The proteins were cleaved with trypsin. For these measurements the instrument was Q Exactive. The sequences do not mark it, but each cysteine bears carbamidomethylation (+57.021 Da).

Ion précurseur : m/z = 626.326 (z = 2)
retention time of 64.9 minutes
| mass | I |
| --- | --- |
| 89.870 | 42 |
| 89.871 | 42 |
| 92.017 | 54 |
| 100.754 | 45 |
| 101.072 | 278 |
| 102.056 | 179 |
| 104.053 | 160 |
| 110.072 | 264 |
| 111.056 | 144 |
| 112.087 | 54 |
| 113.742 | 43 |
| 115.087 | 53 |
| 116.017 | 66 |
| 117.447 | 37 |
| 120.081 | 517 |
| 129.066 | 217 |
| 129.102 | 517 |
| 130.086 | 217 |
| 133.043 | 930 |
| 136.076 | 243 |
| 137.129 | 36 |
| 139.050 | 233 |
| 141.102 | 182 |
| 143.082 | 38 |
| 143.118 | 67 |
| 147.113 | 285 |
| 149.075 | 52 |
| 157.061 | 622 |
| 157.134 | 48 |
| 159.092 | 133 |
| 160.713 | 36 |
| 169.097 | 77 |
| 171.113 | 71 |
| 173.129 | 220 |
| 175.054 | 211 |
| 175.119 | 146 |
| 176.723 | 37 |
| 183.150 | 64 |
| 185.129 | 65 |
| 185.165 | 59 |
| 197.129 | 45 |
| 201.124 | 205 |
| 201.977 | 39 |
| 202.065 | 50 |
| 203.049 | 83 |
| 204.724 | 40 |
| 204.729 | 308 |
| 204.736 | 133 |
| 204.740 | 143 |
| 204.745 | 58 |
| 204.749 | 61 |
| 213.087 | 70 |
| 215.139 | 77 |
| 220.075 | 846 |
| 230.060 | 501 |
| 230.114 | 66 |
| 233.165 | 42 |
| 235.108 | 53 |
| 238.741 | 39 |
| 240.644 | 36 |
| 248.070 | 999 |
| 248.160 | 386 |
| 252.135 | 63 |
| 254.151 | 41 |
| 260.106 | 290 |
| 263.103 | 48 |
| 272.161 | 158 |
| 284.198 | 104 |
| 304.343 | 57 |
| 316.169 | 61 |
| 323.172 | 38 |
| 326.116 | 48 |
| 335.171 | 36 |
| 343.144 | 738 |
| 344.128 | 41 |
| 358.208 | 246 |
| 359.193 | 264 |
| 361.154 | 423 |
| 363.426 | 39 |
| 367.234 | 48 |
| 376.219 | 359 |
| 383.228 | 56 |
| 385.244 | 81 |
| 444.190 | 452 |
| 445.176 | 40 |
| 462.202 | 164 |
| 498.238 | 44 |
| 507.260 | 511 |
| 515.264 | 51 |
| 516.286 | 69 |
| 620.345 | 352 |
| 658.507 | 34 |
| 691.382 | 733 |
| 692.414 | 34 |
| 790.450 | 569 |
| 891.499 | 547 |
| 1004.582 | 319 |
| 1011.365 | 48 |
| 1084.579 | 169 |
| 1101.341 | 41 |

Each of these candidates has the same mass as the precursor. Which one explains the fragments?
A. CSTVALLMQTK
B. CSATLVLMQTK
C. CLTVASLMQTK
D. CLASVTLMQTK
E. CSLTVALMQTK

E, that is, CSLTVALMQTK. Totals of matched b and y ions: 7 for A, 7 for B, 5 for C, 5 for D and 12 for E.

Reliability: firm
Assignments: 147.113 y1, 248.160 y2, 376.219 y3, 507.260 y4, 620.345 y5, 691.382 y6, 790.450 y7, 891.499 y8, 1004.582 y9, 248.070 b2, 361.154 b3, 462.202 b4, 129.102 y1-H2O, 130.086 y1-NH3, 358.208 y3-H2O, 359.193 y3-NH3, 230.060 b2-H2O, 343.144 b3-H2O, 444.190 b4-H2O, 133.043 a1, 220.075 a2, 143.118 internal-VA-CO, 157.134 internal-AL-CO, 171.113 internal-VA, 173.129 internal-SL-CO, 185.129 internal-AL, 197.129 internal-LT-H2O, 201.124 internal-SL, 215.139 internal-LT, 230.114 internal-QT, 254.151 internal-TVA-H2O, 260.106 internal-MQ, 272.161 internal-TVA, 284.198 internal-VAL, 316.169 internal-ALM, 385.244 internal-LTVA, 101.072 Imm-Q, 104.053 Imm-M